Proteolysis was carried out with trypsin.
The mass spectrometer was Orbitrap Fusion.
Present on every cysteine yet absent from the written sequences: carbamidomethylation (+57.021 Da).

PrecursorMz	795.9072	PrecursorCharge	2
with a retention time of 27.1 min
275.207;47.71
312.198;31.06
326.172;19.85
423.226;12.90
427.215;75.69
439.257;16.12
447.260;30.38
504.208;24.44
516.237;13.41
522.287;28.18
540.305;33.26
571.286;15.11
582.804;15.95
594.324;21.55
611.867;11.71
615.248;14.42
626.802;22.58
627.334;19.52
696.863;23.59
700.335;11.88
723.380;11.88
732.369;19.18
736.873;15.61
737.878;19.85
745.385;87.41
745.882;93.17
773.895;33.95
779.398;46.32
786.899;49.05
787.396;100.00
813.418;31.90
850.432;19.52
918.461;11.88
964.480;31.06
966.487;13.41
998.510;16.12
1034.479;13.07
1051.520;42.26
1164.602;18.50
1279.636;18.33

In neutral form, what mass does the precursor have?
Neutral mass = 2 × (m/z − 1.00728) = 1589.800 Da.

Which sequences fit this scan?
1. TPIDLSNAGGAFGDKK [very high]

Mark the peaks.
787.40 is p-17^2 | 745.88 is y15^2 M+1 | 745.39 is y15^2 | 427.22 is b4 | 786.90 is p-18^2 | 275.21 is y2 | 779.40 is y8 | 1051.52 is y11 | 540.31 is b5 | 312.20 is b3 | 964.48 is y10 | 447.26 is y4 | 522.29 is b5-18 | 696.86 is y14^2 | 594.32 is y5 | 326.17 is int. PID | 627.33 is b6 | 850.43 is y9 | 1164.60 is y12 | 1279.64 is y13 | 439.26 is int. PIDL | 582.80 is y12^2 | 736.87 is y15-17^2 | 1034.48 is y11-17 | 723.38 is b7-18

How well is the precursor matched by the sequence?
The error is -3.2 ppm relative to the theoretical m/z of 795.9097.

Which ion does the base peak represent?
m/z 787.396, ion p-17^2, the whole peptide after loss of ammonia.